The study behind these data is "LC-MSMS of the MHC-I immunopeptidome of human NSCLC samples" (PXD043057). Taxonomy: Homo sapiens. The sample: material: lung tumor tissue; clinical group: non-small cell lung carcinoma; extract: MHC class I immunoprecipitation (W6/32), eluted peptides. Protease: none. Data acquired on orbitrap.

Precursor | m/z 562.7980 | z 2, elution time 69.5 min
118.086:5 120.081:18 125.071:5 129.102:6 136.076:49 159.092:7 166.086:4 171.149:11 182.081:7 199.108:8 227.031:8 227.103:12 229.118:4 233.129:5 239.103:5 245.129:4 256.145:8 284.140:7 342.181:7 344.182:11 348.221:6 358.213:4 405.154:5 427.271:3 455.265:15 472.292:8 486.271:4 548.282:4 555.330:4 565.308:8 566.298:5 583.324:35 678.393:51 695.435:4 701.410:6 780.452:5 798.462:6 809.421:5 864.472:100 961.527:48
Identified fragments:
y1 +Y 182.08
y2 +G 239.10
y5 +RGL 565.31
y6 +L 678.39
y7 +W 864.47
y8 +P 961.53
y5-NH3 548.28
a2 233.13
internal PW-CO 256.15
internal PW 284.14
imm. Y 136.08
imm. W 159.09
Match: YPWLRGLGY [99%]
Formula: C56H77N13O12 | Matched intensity: 58% | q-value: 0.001 | From protein: Alkaline ceramidase 3 (ACER3, Q9NUN7) | Location: 168-176 | Observed mass: 1123.581 Da